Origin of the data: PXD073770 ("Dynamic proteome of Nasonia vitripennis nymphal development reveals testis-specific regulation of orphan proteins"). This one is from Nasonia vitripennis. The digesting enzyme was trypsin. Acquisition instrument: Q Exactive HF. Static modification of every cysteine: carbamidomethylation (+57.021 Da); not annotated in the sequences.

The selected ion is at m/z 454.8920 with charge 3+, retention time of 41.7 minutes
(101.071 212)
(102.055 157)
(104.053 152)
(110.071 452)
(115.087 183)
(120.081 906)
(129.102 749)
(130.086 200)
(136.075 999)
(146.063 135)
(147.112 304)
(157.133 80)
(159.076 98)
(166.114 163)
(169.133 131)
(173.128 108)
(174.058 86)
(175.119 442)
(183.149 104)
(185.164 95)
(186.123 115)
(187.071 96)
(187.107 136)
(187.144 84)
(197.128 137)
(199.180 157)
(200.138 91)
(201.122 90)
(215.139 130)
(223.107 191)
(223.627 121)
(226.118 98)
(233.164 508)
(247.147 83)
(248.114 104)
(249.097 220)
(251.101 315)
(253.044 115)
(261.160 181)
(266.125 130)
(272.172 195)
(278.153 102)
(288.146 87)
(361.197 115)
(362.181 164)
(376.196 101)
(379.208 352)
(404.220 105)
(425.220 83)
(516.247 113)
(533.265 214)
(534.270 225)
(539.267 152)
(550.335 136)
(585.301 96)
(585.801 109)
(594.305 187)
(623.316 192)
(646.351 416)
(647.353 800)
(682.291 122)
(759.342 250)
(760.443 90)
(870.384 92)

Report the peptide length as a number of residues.
It has 11 residues.

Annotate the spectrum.
a1 101.071
imm. M 104.053
imm. H 110.071
imm. F 120.081
y1-H2O 129.102
y1-NH3 130.086
imm. Y 136.075
y1 147.112
b2-H2O 248.114
b2-NH3 249.097
b2 266.125
y2 278.153
b3-H2O 361.197
b3-NH3 362.181
b3 379.208
y3 425.220
y4 539.267
y6 759.342
y7-NH3 870.384

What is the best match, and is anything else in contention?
{"QHLPQGYNFMK": "near certain"}

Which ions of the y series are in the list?
y1, y2, y3, y4 and y6.

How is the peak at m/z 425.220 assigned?
It is y3 at m/z 425.220: the last 3 residues (FMK), charge 1+.

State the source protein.
beta-mannosidase (A0A7M7QD52), residues 586 to 596.